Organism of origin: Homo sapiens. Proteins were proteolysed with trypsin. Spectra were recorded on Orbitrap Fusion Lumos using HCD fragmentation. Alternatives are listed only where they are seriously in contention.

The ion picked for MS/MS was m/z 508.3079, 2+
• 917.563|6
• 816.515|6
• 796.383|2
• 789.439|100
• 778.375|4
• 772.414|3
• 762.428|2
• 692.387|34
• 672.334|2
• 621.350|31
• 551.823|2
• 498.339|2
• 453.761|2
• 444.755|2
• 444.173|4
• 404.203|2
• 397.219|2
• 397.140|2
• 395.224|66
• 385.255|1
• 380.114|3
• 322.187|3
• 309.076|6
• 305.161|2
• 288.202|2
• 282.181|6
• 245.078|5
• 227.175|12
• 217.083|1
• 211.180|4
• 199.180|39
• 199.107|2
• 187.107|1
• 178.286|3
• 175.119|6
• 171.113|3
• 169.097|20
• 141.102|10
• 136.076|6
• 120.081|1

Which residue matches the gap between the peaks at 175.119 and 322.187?
The interval measures 147.068 and matches phenylalanine (F), residue mass 147.068.

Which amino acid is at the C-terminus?
R = arginine.

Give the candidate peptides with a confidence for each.
1. IIPAIWFR [99%]

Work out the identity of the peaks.
175.119 y1 +R; 322.187 y2 +F; 621.350 y4 +IW; 692.387 y5 +A; 789.439 y6 +P; 395.224 y6²⁺; 227.175 b2 +II; 305.161 y2-NH3; 772.414 y6-NH3; 199.180 a2; 141.102 int PA-CO; 169.097 int PA; 282.181 int IPA; 120.081 imm(F)

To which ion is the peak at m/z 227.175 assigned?
The ion b2 accounts for m/z 227.175: the first 2 residues (II), charge 1+.

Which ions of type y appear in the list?
y1, y2, y4, y5 and y6.

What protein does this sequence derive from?
Endoplasmic reticulum-Golgi intermediate compartment protein 1 (ERGIC1, Q969X5), residues 225 to 232.

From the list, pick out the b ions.
b2.